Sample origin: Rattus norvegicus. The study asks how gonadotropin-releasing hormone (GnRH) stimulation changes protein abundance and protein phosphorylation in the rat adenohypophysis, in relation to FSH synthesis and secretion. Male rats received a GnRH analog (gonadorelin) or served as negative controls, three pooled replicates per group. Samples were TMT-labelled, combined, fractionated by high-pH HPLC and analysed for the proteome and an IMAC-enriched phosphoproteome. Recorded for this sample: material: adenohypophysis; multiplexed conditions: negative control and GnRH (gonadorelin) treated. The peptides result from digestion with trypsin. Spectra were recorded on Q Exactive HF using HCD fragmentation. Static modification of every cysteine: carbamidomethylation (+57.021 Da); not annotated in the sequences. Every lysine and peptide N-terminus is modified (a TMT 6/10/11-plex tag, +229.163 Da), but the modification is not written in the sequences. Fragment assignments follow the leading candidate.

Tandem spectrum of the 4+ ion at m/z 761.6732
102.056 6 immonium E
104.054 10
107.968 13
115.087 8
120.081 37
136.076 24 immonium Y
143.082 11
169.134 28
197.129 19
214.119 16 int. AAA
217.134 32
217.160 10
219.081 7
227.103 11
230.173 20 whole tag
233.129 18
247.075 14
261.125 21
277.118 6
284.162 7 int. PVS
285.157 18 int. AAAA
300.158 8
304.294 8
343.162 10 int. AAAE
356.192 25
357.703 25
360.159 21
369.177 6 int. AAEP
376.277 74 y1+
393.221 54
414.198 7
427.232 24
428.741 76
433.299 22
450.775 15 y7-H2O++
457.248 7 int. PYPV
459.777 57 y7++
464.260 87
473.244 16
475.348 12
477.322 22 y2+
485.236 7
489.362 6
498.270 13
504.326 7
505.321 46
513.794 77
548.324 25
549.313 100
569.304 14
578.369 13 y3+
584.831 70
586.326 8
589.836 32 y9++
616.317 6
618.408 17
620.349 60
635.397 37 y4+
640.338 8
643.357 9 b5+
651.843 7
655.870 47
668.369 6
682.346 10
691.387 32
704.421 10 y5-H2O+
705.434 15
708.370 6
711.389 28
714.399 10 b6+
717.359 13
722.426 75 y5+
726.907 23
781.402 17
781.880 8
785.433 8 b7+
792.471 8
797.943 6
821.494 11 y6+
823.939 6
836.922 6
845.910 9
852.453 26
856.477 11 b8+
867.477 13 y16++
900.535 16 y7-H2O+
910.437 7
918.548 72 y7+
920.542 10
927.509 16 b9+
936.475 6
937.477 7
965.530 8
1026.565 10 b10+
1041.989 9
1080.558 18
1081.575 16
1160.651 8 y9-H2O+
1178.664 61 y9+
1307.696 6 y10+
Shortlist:
  EAAAAAAAAVAAAAAAAAAAEPYPVSGTTK 90%
Elemental formula: C128[13C]8H221N33[15N]2O43
Theoretical neutral mass: 3042.6392 Da
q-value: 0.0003
Taxon: Rattus norvegicus